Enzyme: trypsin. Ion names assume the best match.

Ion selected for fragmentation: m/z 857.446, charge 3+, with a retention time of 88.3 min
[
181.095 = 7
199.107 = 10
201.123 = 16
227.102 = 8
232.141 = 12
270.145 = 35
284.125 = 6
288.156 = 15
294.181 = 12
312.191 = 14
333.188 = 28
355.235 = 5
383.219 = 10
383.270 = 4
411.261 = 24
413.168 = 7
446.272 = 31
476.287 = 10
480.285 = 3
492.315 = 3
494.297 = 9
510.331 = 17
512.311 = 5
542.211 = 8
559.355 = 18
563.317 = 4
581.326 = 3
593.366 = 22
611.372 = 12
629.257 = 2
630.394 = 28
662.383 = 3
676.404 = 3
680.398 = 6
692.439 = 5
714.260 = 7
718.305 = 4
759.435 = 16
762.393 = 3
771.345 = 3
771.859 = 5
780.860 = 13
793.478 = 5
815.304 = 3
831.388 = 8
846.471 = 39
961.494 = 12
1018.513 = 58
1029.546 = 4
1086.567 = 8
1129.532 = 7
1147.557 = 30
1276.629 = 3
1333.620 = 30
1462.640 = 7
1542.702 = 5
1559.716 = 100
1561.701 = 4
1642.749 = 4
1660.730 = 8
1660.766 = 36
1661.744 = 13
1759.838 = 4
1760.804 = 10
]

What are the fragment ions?
int(PT): 199.107
b2: 201.123
int(PE): 227.102
y2: 232.141
b3-H2O: 270.145
int(PEG): 284.125
b3: 288.156
int(IPT-H2O): 294.181
int(IPT): 312.191
y3: 333.188
int(LSIP): 411.261
int(PEGE): 413.168
y4: 446.272
b5-H2O: 480.285
int(PTLVV): 510.331
int(PEGEE): 542.211
y5: 559.355
b6-H2O: 581.326
int(PTLVVT): 611.372
y6: 630.394
y7: 759.435
b8-H2O: 793.478
y8: 846.471
y9: 961.494
y10: 1018.513
y11: 1147.557
y13: 1333.620
y15-NH3: 1542.702
y15: 1559.716
y16-H2O: 1642.749
y16: 1660.766
y17: 1759.838

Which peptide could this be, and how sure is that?
SLSIPTLVVTPEGEEGDSEALLTGR
Estimated confidence: 0.98

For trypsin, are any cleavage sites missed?
No, none.